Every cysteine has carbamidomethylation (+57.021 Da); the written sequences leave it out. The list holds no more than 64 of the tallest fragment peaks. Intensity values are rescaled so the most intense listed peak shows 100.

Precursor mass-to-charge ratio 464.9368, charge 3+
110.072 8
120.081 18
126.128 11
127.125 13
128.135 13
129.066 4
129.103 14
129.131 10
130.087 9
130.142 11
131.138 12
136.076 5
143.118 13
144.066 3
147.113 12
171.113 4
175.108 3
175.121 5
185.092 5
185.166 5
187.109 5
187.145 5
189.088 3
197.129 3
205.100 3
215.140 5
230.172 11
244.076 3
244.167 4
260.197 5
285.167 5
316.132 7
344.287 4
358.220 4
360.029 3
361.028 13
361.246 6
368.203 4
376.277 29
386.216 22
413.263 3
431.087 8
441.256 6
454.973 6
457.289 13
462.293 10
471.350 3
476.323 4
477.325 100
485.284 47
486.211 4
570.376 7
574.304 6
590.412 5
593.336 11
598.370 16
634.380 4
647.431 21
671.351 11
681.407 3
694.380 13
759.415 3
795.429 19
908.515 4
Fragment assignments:
147.113 → y1+ +K
260.197 → y2+ +L
361.246 → y3+ +T
462.293 → y4+ +T
593.336 → y5+ +M
694.380 → y6+ +T
795.429 → y7+ +T
908.515 → y8+ +I
285.167 → b2+ +RQ
386.216 → b3+ +T
485.284 → b4+ +V
598.370 → b5+ +I
129.103 → y1-H2O+
130.087 → y1-NH3+
368.203 → b3-H2O+
681.407 → b6-H2O+
358.220 → a3+
457.289 → a4+
570.376 → a5+
Top hit: RQTVITTMTTLK (secure)
Mods: none
Chemical formula: C59H109N17O19S
Matched intensity: 34%
Bond coverage: 10 of 11
From protein: BBSome complex member BBS1 (BBS1, Q8NFJ9)
Position in protein: 196-207
Organism: Homo sapiens
Order not shown by the fragments: R1-Q2

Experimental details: Species of origin: Homo sapiens. Conditions of this sample: strain: HEK293T; material: cells; method: Q Exactive, data-dependent MS/MS. The digesting enzyme was trypsin. Ions fragmented via HCD.